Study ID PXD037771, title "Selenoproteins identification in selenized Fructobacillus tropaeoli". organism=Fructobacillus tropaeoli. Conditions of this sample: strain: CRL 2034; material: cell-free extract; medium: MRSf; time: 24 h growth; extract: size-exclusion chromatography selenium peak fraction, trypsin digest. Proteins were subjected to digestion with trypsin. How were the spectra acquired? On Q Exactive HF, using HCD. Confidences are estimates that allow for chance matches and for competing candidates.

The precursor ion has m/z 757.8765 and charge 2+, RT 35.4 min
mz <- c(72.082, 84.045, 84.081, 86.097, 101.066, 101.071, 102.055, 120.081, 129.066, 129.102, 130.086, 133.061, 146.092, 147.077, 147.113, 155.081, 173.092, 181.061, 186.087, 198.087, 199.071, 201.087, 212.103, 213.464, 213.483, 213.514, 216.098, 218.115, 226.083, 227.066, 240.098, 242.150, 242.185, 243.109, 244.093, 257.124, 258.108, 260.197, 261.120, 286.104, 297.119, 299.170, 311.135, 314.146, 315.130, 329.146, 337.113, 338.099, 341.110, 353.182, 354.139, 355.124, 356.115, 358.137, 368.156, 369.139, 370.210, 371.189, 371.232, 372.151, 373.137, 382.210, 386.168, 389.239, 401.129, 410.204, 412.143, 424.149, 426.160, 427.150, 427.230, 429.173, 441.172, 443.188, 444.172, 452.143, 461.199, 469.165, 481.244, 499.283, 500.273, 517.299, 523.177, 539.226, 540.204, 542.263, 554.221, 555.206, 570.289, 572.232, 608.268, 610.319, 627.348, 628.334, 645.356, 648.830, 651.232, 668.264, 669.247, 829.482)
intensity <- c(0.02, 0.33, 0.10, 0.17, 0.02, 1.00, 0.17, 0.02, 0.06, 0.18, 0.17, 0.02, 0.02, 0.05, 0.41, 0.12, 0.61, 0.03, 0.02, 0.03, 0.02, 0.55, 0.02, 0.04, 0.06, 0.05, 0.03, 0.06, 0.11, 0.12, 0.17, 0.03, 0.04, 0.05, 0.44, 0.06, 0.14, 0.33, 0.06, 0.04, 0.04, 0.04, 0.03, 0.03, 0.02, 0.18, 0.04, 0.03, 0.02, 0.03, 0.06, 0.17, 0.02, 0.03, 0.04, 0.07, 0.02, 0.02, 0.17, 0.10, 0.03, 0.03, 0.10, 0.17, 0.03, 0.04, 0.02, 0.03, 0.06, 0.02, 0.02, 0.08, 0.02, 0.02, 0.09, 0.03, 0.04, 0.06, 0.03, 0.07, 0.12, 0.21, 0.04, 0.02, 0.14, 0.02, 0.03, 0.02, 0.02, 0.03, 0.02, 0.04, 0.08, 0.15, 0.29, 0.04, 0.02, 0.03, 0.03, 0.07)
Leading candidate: AEQDQNAIQQELK (confidence 0.99)
Modified residues: none
Molecular formula: C62H103N19O25
Theoretical neutral mass: 1513.7372 Da
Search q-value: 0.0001
Assignments: 84.05 E-H2O immonium, 84.08 K-NH3 immonium, 86.10 L/I immonium, 101.07 Q immonium, 102.06 E immonium, 129.10 y1-H2O+, 130.09 y1-NH3+, 147.11 y1+, 173.09 a2+, 186.09 int NA, 201.09 b2+, 216.10 int QD-CO, 240.10 int EQ-H2O, 242.15 int IQ, 242.19 y2-H2O+, 243.11 int QN, 244.09 int QD, 257.12 int QQ, 258.11 int EQ, 260.20 y2+, 299.17 int NAI, 311.14 b3-H2O+, 314.15 int QNA, 329.15 b3+, 355.12 int EQD-H2O, 358.14 int DQN, 368.16 int QQE-H2O, 370.21 int IQQ, 371.23 y3-H2O+, 372.15 int QDQ, 373.14 int EQD, 386.17 int QQE, 389.24 y3+, 426.16 b4-H2O+, 427.15 b4-NH3+, 427.23 int QNAI, 429.17 int DQNA, 444.17 b4+, 499.28 y4-H2O+, 500.27 y4-NH3+, 517.30 y4+, 554.22 b5-H2O+, 555.21 b5-NH3+, 572.23 b5+, 627.35 y5-H2O+, 628.33 y5-NH3+, 645.36 y5+, 648.83 y11-H2O++, 668.26 b6-H2O+, 669.25 b6-NH3+, 829.48 y7+